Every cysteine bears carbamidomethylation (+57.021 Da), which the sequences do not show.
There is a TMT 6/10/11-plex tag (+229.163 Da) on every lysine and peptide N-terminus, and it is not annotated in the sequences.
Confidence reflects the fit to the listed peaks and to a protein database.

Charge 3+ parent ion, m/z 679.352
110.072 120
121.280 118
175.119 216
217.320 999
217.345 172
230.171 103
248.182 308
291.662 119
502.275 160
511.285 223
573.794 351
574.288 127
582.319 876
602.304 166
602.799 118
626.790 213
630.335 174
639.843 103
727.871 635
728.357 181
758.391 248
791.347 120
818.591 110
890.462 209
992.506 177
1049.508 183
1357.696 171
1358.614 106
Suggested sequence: GHSAPPGGPGPHQQQAGAR
Estimated confidence: 0.99
Not ruled out: nothing close
Modified residues: only the fixed ones
Elemental formula: C83[13C]4H135N30[15N]O26
Theoretical neutral mass: 2035.0299 Da
Share of listed intensity explained: 55%
Cleavages seen: 9 of 18
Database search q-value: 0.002
Explained peaks: {"y1": 175.119, "y5": 502.275, "y6": 630.335, "y7": 758.391, "y9": 992.506, "y11(2+)": 573.794, "y12(2+)": 602.304, "y15(2+)": 727.871, "b3": 511.285, "b4": 582.319, "b4(2+)": 291.662, "b8": 890.462, "immonium H": 110.072, "intact tag": 230.171}

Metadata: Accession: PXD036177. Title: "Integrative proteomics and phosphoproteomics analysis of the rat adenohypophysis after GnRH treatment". Organism: Rattus norvegicus. Recorded for this sample: material: adenohypophysis; multiplexed conditions: negative control and GnRH (gonadorelin) treated. enzyme=trypsin. Peptides were fragmented with HCD and the spectra were recorded on Q Exactive HF.